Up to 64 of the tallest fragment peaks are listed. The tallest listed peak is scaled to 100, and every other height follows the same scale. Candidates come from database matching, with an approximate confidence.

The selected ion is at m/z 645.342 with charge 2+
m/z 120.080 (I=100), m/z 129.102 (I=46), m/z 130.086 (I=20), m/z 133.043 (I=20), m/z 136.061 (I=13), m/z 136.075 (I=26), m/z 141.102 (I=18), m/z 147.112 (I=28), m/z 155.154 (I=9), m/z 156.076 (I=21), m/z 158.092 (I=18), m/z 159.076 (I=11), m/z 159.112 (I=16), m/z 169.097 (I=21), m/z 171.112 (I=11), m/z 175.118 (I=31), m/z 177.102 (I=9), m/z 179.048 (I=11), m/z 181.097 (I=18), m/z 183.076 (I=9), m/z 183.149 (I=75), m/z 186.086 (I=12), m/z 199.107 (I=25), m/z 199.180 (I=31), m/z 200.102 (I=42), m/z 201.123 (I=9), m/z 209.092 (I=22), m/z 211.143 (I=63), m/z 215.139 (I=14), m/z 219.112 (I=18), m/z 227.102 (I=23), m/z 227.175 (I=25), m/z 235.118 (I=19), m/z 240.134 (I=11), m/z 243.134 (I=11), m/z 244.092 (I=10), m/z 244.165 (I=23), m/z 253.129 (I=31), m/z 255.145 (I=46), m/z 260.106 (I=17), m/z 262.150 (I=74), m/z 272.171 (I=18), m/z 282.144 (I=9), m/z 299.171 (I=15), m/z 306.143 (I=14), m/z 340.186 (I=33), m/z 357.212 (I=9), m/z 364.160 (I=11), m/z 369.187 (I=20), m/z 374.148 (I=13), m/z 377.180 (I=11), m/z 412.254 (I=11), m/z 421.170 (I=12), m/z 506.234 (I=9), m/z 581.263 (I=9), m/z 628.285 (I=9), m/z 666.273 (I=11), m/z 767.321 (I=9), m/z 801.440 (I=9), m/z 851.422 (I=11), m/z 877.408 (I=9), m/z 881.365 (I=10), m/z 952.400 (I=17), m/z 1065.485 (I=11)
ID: [Delta:H(2)C(2)]-LAEVGQYEQVK (very low, 35%) or anything else (moderate, 65%)
Measured neutral mass: 1288.669 Da
Matched peaks:
129.102 → y1-H2O
130.086 → y1-NH3
136.075 → imm Y
147.112 → y1
183.149 → a2
211.143 → b2
340.186 → b3
357.212 → y3-NH3
851.422 → y7

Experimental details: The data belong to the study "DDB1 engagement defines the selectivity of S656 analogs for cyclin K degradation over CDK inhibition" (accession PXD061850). The sample was obtained from Homo sapiens. Experimental condition: strain: OCI-AML5; material: cells. The digesting enzyme was trypsin. Spectra were recorded on Q Exactive HF using HCD fragmentation.